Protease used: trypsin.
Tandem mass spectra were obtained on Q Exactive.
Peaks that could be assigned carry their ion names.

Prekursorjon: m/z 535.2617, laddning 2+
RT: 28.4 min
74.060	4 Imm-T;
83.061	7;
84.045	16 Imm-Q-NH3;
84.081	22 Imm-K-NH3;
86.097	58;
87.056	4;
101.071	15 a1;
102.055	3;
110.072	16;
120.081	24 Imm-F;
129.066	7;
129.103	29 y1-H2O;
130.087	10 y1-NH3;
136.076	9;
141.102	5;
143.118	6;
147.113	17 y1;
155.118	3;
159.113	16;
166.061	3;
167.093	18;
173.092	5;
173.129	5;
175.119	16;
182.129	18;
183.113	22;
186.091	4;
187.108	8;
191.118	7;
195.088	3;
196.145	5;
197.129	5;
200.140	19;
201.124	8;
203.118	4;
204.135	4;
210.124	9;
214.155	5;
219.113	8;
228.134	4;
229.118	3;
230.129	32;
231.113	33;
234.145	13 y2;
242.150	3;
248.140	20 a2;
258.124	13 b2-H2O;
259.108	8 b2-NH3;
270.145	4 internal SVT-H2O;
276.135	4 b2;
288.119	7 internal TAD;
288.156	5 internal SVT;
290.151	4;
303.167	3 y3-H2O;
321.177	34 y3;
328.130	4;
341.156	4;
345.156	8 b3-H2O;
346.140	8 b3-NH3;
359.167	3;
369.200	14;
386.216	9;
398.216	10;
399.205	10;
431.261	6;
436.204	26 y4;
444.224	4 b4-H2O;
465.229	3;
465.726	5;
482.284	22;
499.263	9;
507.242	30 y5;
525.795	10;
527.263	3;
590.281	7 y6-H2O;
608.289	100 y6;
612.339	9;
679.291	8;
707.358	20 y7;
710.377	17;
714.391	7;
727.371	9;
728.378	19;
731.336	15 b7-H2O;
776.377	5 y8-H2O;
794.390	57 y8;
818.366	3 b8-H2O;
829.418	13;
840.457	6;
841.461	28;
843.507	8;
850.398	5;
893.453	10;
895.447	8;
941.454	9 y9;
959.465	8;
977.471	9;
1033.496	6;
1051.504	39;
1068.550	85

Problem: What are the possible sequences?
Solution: QFSVTADSSK
ID confidence: near certain
Likely co-fragmented peptide: VTQLHEANPMLGHR (3+), giving y1 175.119, b2 201.124, y3 369.200, y4 482.284, y6 710.377, b8 893.453